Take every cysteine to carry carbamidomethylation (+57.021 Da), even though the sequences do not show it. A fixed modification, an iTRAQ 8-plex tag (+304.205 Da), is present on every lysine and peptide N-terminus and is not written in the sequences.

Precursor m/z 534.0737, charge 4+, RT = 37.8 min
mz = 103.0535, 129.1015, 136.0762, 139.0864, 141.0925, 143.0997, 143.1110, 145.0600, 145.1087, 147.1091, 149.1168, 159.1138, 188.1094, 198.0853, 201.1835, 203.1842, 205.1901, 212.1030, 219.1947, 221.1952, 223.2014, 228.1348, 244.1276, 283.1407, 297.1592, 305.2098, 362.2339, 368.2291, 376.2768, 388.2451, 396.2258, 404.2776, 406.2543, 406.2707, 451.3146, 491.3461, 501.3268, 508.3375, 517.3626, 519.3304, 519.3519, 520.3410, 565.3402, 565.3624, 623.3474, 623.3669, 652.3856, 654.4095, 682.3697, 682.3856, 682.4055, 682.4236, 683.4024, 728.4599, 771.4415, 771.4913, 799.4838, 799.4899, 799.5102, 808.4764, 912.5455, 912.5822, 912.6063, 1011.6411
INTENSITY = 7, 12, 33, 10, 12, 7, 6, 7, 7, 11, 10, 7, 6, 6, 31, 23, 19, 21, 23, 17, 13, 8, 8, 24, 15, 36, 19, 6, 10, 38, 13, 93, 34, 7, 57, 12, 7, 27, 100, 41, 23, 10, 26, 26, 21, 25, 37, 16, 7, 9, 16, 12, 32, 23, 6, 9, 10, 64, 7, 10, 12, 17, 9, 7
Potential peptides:
1. VLPNAIVQSVGVSGGK - very high
PTMs: only the fixed ones | Formula: C81[13C]14H165N25[15N]2O27 | Theoretical neutral mass: 2132.2779 Da | Explained intensity: 44% | Residues whose order the peaks leave open: P3-N4, Q8-V10, G11-V12
Labelled peaks:
m/z 244.1276: int SVG
m/z 305.2098: tag ion
m/z 376.2768: a1
m/z 396.2258: y6-NH3^2+
m/z 404.2776: b1
m/z 451.3146: y1
m/z 508.3375: y2
m/z 517.3626: b2
m/z 565.3624: y3
m/z 623.3474: int PNAIVQ
m/z 652.3856: y4
m/z 728.4599: b4
m/z 771.4913: a5
m/z 799.4899: b5
m/z 808.4764: y6
m/z 912.5822: b6
m/z 1011.6411: b7

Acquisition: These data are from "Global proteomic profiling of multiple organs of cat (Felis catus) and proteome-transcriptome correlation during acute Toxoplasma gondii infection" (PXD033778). The sample was prepared from Felis catus. Sample details: time: 7 days post-infection. Cleaved with trypsin. The instrument used was TripleTOF 5600.